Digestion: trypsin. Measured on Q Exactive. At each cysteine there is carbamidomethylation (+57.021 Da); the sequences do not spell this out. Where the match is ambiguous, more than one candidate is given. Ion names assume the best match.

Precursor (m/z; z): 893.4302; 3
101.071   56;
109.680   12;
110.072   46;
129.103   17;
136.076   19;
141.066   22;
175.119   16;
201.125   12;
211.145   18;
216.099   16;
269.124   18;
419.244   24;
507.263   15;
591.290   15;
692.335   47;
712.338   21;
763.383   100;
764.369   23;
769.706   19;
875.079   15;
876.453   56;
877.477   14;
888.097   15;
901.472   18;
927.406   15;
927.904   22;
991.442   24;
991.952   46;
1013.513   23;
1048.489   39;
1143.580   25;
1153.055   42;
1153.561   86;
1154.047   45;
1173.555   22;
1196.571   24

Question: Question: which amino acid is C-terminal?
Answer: Arginine [R].

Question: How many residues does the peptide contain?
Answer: Residues: 23.

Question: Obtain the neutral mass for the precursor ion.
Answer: The expression (m/z − 1.00728) × 3 evaluates to 2677.269 Da.

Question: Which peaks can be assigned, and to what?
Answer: 101.071 is imm Q, 110.072 is imm H, 136.076 is imm Y, 141.066 is b2-H2O+, 175.119 is y1+, 211.145 is PI internal, 216.099 is QS internal, 269.124 is b3-H2O+, 419.244 is y3+, 507.263 is y9++, 591.290 is y5+, 692.335 is y6+, 763.383 is y7+, 876.453 is y8+, 927.406 is y15++, 927.904 is y15++ iso1, 991.442 is y16++, 991.952 is y16++ iso1, 1013.513 is y9+, 1153.055 is y19++, 1153.561 is y19++ iso1, 1173.555 is y10+, 1196.571 is y20++

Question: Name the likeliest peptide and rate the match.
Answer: GTQSPIIKDEYCLCHLATGDMLR - 99%

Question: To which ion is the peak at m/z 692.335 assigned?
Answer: m/z 692.335 is labelled y6+, which refers to the last 6 residues (TGDMLR), charge 1+.

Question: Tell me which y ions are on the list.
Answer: y1, y3, y5, y6, y7, y8, y9, y10, y15, y16, y19 and y20.

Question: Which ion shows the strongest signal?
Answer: Assignment for m/z 763.383: y7+, i.e. the last 7 residues (ATGDMLR), charge 1+.